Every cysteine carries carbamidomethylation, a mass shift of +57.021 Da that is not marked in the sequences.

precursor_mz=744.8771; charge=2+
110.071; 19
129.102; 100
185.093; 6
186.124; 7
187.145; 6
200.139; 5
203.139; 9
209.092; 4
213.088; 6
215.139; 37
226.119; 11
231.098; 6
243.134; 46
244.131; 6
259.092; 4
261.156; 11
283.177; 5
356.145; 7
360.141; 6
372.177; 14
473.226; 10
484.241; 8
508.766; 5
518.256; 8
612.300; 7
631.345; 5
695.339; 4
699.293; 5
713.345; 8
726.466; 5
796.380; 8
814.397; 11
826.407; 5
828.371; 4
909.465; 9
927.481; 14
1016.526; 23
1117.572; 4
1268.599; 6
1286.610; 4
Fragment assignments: 203.139 y2 +IA | 1016.526 y9 | 508.766 y9 2+ | 1117.572 y10 +T | 243.134 b2 +LE | 372.177 b3 +E | 473.226 b4 +T | 828.371 b7 +PEE | 1286.610 b11 | 1268.599 b11-H2O | 215.139 a2 | 356.145 int(PEE) | 360.141 int(EET) | 484.241 int(PEEK) | 612.300 int(PEEKQ) | 713.345 int(PEEKQT)
Candidates:
- LEETPEEKQTTIA (strong, 90%)
PTMs: none | Matched intensity: 42% | Cleavages seen: 5 of 12 | From protein: Platelet-activating factor acetylhydrolase IB subunit alpha2 (PAFAH1B2, P68402) | Protein positions: 217-229 | Observed mass: 1487.740 Da

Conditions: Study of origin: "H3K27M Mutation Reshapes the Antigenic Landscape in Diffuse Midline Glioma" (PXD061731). Source species: Homo sapiens. The study asks how the H3K27M histone mutation shapes HLA class I peptide presentation in paediatric diffuse midline glioma. Patient-derived H3K27M-mutant cell lines and isogenic lines with the mutant allele knocked out were profiled by immunopeptidomics, basal and after IFN-gamma stimulation. This subset holds the untreated BT245 parental and knockout samples, each as two acetonitrile fraction pools. Sample details: strain: BT245; material: cells; genotype: H3K27M knockout (mutant H3F3A allele disrupted); health: diffuse midline glioma, H3K27-altered; treatment: untreated; medium: tumour stem medium; extract: HLA class I immunoprecipitation (W6/32). Undigested sample; no protease applied. Recorded with HCD fragmentation (instrument: Orbitrap Exploris 480).